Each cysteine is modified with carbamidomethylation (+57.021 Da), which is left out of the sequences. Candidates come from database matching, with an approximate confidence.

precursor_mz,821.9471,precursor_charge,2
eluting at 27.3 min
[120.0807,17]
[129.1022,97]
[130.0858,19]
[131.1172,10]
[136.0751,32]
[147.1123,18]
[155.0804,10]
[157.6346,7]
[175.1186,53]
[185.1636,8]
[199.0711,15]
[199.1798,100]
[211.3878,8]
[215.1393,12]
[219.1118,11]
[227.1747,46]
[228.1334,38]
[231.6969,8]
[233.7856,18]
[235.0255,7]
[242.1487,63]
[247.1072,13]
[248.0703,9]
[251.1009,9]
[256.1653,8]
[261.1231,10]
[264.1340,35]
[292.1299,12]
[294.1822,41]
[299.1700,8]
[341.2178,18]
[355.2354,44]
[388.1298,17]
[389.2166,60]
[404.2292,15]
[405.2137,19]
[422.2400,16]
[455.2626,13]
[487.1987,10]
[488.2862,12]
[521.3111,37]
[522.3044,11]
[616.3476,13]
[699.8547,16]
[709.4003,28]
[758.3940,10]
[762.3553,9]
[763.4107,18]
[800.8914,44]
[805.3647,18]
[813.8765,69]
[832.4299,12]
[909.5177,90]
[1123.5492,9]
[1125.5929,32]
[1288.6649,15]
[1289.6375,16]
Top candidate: ILQYSEPYKVQFK
Est. probability: 0.99
Other candidates: none close
Modifications: none
Monoisotopic mass: 1641.8766 Da
Error: +1.8 ppm
Protein: Protein AHNAK2 (AHNAK2, Q8IVF2)
Position in protein: 177-189
Measured neutral mass: 1641.880 Da
Order taken from the database: S5-E6, P7-K9
Ion assignments:
ion	m/z
a2	199.1798
y1-H2O	129.1022
y7	909.5177
int(PYK)	389.2166
b2	227.1747
b3	355.2354
y2	294.1822
y4	521.3111
y9	1125.5929
imm. Y	136.0751
y3-NH3	405.2137
y1-NH3	130.0858
y1	147.1123
int(PYKVQF)	763.4107
imm. F	120.0807
y11-H2O²⁺	699.8547
y3	422.2400
y3-H2O	404.2292
y10	1288.6649
y7²⁺	455.2626
int(PYKVQ)	616.3476
int(PYKV)	488.2862

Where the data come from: Sample source (organism): Homo sapiens. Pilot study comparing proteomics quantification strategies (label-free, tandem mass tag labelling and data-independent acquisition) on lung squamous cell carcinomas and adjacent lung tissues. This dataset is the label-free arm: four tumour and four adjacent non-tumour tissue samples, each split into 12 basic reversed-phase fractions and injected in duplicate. Experimental condition: material: lung tissue; clinical group: lung squamous cell carcinoma tumor; method: label-free LC-MS/MS, Q Exactive, basic reversed-phase fractionation; fraction: bRPLC fraction 08. Proteolysis was carried out with trypsin. Peptide fragmentation: HCD.